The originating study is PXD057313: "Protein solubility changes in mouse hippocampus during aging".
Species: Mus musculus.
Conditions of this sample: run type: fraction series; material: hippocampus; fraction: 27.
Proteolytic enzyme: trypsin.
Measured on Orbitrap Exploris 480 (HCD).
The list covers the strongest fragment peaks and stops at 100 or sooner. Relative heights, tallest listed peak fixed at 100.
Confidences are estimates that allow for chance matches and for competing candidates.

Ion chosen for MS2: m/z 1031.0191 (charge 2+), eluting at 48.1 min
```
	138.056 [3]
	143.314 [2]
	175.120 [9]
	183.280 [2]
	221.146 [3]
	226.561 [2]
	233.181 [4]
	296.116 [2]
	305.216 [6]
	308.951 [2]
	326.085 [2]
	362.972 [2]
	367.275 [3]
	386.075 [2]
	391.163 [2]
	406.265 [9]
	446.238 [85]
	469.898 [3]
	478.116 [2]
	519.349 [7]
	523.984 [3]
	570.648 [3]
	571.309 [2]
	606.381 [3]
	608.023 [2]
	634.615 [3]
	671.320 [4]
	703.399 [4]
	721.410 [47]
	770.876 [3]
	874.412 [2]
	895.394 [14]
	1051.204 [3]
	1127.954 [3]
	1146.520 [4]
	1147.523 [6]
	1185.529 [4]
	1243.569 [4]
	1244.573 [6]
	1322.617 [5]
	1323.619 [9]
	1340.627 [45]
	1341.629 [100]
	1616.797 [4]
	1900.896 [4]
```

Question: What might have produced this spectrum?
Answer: [+304.2071]-TLSDPPGGASQGQDPSSR
Conf.: almost certain
Alternative assignments: n/a

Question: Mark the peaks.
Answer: 175.120: y1, 305.216: whole tag, 406.265: b1, 446.238: y4, 519.349: b2, 606.381: b3, 671.320: y6-H2O, 703.399: b4-H2O, 721.410: b4, 874.412: y8, 1146.520: y12, 1147.523: y12 M+1, 1243.569: y13, 1322.617: y14-H2O, 1340.627: y14

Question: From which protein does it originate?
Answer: Capping protein, Arp2/3 and myosin-I linker protein 3 (Carmil3, Q3UFQ8), residues 865 to 882.

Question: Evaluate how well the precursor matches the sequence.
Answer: Calculated m/z: 1031.0120; error: +6.9 ppm.